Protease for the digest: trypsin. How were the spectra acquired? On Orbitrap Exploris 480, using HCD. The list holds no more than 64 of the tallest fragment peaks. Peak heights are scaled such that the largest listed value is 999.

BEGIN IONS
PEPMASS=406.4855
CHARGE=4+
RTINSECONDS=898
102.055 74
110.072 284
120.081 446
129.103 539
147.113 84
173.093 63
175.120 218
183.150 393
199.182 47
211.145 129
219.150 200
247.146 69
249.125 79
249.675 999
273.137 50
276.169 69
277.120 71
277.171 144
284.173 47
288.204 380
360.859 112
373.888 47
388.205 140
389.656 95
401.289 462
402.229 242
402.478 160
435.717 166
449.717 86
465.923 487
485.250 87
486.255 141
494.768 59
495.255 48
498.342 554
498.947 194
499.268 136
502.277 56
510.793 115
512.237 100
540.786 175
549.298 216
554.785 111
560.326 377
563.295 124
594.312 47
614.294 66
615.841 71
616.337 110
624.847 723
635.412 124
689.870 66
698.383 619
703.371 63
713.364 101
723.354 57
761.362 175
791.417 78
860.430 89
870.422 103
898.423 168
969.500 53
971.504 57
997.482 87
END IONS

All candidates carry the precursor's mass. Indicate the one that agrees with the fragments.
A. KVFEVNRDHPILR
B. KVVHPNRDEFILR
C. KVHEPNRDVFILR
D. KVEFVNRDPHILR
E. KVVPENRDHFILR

Pick A, KVFEVNRDHPILR. b and y ions matched in the spectrum: 14 for A, 6 for B, 6 for C, 10 for D and 7 for E.

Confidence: very high, 99%
Interpreted peaks: 102.055 (imm(E)), 110.072 (imm(H)), 120.081 (imm(F)), 175.120 (y1), 211.145 (b2-NH3), 219.150 (internal-VF-CO), 247.146 (internal-VF), 249.125 (internal-FE-CO), 249.675 (y4++), 277.120 (internal-FE), 288.204 (y2), 373.888 (y9+++), 401.289 (y3), 402.229 (prec-NH3++++), 402.478 (prec-NH3++++ 13C), 465.923 (y11+++), 485.250 (internal-VNRD), 486.255 (b8-NH3++), 494.768 (b8++), 498.342 (y4), 498.947 (y12+++), 499.268 (internal-EVNR), 502.277 (y8-NH3++), 510.793 (y8++), 554.785 (b9-NH3++), 560.326 (y9++), 563.295 (b9++), 615.841 (y10-H2O++), 616.337 (y10-NH3++), 624.847 (y10++), 689.870 (y11-NH3++), 698.383 (y11++), 971.504 (b8-NH3)